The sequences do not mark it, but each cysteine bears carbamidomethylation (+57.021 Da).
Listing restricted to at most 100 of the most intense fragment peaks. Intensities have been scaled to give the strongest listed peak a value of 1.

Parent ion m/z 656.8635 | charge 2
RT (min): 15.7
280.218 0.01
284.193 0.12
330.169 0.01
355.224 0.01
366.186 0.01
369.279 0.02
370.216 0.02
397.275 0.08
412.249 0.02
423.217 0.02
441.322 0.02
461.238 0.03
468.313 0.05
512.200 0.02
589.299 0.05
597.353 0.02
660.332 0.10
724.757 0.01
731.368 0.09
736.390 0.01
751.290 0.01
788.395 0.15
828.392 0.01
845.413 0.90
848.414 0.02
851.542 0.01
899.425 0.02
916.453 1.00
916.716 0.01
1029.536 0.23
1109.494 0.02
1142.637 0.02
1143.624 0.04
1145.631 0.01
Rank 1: AVLIAGGAAQNTAR (0.99)
Formula: C55H97N19O18 | Calculated monoisotopic mass: 1311.7259 Da | Precursor mass error: -10.2 ppm | Matched intensity: 91% | Bond coverage: 9 of 13 | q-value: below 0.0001 | Protein: adenosine kinase (PDIGIT_LOCUS9495, A0A9W4XSX1) | Location: 128-141 | Observed mass: 1311.712 Da | Order not shown by the fragments: A1-V2, N11-R14
Assigned peaks:
* 461.238 = y4
* 589.299 = y5 +Q
* 660.332 = y6 +A
* 731.368 = y7 +A
* 366.186 = y7++
* 788.395 = y8 +G
* 845.413 = y9 +G
* 423.217 = y9++
* 916.453 = y10 +A
* 1029.536 = y11 +I
* 1142.637 = y12 +L
* 284.193 = b3 +AVL
* 397.275 = b4 +I
* 468.313 = b5 +A
* 330.169 = y3-NH3
* 828.392 = y9-NH3
* 899.425 = y10-NH3
* 369.279 = a4

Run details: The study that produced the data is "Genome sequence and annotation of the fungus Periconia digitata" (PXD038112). Biological source: Periconia digitata. Experimental condition: strain: Y3 (CNCM I-4278); material: mycelium. Digestion enzyme: trypsin. Instrument: timsTOF Pro.